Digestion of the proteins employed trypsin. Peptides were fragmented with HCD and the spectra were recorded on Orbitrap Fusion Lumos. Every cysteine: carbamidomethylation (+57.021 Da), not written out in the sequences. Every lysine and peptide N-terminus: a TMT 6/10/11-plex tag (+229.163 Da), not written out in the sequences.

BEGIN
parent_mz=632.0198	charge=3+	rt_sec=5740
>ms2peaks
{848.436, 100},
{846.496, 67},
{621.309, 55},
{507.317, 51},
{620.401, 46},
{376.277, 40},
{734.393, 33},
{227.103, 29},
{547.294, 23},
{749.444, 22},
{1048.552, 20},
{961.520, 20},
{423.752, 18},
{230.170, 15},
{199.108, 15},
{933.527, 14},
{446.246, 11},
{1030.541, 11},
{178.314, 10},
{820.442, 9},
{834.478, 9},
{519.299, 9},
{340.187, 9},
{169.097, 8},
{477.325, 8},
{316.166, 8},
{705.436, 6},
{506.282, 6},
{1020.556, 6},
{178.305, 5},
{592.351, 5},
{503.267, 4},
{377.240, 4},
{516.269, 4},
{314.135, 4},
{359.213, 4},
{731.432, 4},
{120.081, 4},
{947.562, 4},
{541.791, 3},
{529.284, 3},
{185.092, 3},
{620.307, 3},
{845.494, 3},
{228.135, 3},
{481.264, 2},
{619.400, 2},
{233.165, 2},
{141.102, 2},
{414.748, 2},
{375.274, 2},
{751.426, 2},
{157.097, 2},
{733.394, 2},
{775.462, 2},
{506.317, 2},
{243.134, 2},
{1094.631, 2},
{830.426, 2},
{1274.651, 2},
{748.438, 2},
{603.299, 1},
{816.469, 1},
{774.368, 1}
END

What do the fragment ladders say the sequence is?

From precursor m/z 632.0198 and charge 3+, the neutral mass comes to 1893.038 Da.

y ladder (C-terminus first), start = water + proton (19.018):
y1 376.277: +357.259 = K(+229.16)
y2 507.317: +131.040 = M
y3 620.401: +113.084 = L/I
y4 749.444: +129.043 = E
y5 846.496: +97.052 = P
y6 933.527: +87.031 = S
Whole peptide (MH+) minus the last y ion: 960.52 = a stretch that the mass alone does not identify

b ions, from the N-terminus, starting at a proton (1.007):
b1 377.240: +376.233 = F with the terminal +229.16
b2 506.282: +129.042 = E
b3 621.309: +115.027 = D
b4 734.393: +113.084 = L/I
b5 848.436: +114.043 = N
b6 961.520: +113.084 = L/I
b7 1048.552: +87.032 = S
b9 1274.651: +226.099 = a gap consistent with E + P
Taking water and the last b ion from MH+ leaves 601.38 = a stretch that the mass alone does not identify

FEDLNLSPELMK is the matched peptide, and its calculated mass is 1893.032 Da. The mass differences alone cannot distinguish L from I.

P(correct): 0.99
Peak assignments: 848.436: b5; 846.496: y5; 621.309: b3; 507.317: y2; 620.401: y3; 376.277: y1; 734.393: b4; 227.103: internal PE; 749.444: y4; 1048.552: b7; 961.520: b6; 423.752: y5²⁺; 230.170: tag ion; 199.108: internal PE-CO; 933.527: y6; 1030.541: b7-H2O; 820.442: a5; 340.187: internal PEL; 506.282: b2; 1020.556: a7; 377.240: b1; 314.135: internal SPE; 731.432: y4-H2O; 120.081: imm. F; 185.092: internal SP; 228.135: internal LN; 414.748: y5-H2O²⁺; 157.097: internal SP-CO; 243.134: internal EL; 830.426: b5-H2O; 1274.651: b9; 603.299: b3-H2O